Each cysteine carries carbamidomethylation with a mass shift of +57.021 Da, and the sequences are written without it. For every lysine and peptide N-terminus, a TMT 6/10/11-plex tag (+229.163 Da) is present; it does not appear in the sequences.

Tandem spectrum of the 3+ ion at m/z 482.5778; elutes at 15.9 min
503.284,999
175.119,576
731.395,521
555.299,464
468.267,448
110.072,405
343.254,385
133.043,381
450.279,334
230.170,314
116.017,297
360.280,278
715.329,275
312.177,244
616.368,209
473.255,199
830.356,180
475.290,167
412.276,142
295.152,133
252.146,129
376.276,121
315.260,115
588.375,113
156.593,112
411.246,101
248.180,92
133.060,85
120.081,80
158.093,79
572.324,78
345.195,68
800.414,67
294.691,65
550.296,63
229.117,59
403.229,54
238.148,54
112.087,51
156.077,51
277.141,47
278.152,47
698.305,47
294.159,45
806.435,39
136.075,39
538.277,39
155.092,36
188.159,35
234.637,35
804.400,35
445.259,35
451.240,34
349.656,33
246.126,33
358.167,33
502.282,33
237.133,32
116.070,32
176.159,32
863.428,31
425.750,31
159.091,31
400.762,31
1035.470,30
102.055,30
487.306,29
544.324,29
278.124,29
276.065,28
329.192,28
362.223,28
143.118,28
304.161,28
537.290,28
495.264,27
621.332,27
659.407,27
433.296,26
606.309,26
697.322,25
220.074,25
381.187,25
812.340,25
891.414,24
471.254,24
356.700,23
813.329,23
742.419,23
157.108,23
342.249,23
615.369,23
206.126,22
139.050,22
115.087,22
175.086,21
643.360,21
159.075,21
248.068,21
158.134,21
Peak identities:
175.12 y1 +R
312.18 y2 +H
156.59 y2(2+)
411.25 y3 +V
206.13 y3(2+)
468.27 y4 +G
234.64 y4(2+)
555.30 y5 +S
278.15 y5(2+)
715.33 y6 +C
358.17 y6(2+)
830.36 y7 +D
343.25 b1 +L
503.28 b2 +C
616.37 b3 +I
731.40 b4 +D
1035.47 b7 +CSG
157.11 y1-18
158.09 y1-17
295.15 y2-17
451.24 y4-17
537.29 y5-18
538.28 y5-17
697.32 y6-18
698.31 y6-17
349.66 y6-17(2+)
812.34 y7-18
813.33 y7-17
315.26 a1
475.29 a2
588.38 a3
220.07 int(CS-28)
229.12 int(ID)
237.13 int(VH)
248.07 int(CS)
276.07 int(DC)
381.19 int(SGVH)
110.07 imm(H)
112.09 imm(R-17)
133.04 imm(C(cam))
230.17 whole tag
Proposed peptides:
- LCIDCSGVHR (0.99)
Chemical formula: C56[13C]4H101N18[15N]O18S2
Calculated mass: 1444.7118 Da
Mass error: -0.2 ppm
Matched intensity: 67%
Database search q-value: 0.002
From protein: ADP-ribosylation factor GTPase-activating protein 2 (ARFGAP2, A0A1D5PQF9)
Specificity: one end was not made by the enzyme
Residues whose order the peaks leave open: none

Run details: The sample derives from Gallus gallus. Recorded for this sample: strain: specific-pathogen-free chicken; material: bursa of Fabricius; fraction: 5. The proteins were cleaved with trypsin. The instrument was Q Exactive Plus, and the fragmentation method was HCD.